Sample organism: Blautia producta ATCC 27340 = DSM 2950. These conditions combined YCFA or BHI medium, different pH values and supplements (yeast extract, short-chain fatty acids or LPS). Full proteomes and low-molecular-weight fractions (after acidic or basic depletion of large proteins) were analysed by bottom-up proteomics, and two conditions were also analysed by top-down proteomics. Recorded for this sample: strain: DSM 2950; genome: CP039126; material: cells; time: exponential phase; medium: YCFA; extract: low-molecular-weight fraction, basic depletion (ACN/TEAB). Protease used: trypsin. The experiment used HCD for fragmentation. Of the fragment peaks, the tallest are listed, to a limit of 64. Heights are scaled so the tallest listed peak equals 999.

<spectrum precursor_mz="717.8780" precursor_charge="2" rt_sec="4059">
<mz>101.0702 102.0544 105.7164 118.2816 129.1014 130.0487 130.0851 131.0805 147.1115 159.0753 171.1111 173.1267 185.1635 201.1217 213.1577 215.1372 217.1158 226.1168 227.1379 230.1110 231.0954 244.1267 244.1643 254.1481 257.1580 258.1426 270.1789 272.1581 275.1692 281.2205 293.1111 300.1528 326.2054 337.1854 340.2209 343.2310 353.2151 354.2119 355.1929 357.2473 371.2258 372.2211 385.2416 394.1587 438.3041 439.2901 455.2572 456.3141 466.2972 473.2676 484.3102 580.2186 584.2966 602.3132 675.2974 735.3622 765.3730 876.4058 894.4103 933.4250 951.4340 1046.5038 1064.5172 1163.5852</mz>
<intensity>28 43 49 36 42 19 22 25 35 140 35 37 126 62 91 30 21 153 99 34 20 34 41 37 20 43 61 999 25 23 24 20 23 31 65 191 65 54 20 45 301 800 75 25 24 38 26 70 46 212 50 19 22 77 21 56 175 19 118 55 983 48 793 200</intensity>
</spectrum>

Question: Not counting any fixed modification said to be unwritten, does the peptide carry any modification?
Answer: Modifications to report: none.

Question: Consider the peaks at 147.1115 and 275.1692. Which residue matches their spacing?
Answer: Difference 128.0577, in line with glutamine (Q) (residue mass 128.0586).

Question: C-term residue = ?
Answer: Lysine, symbol K.

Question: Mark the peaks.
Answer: y1 (147.11) | y2 (275.17) | y3 (372.22) | y4 (473.27) | y5 (602.31) | y6 (765.37) | y7 (894.41) | y8 (951.43) | y9 (1064.52) | y10 (1163.59) | b2 (159.08) | b3 (272.16) | b4 (371.23) | b5 (484.31) | y1-H2O (129.10) | y1-NH3 (130.09) | y2-H2O (257.16) | y2-NH3 (258.14) | y3-H2O (354.21) | y3-NH3 (355.19) | y4-H2O (455.26) | y5-H2O (584.30) | y7-H2O (876.41) | y8-H2O (933.43) | y9-H2O (1046.50) | b3-H2O (254.15) | b4-H2O (353.22) | b5-H2O (466.30) | a2 (131.08) | a3 (244.16) | a4 (343.23) | a5 (456.31) | int GL (171.11) | int LV-CO (185.16) | int LV (213.16) | int PQ (226.12) | int ET (231.10) | int GLV (270.18) | int EY (293.11) | int LGE (300.15) | int YET (394.16) | immonium Q (101.07) | immonium E (102.05)

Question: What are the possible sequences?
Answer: TGLVLGEYETPQK (0.99)

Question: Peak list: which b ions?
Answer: b2, b3, b4 and b5.

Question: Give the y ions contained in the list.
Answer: y1, y2, y3, y4, y5, y6, y7, y8, y9 and y10.

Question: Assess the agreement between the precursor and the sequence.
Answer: +0.9 ppm, based on a calculated m/z of 717.8774.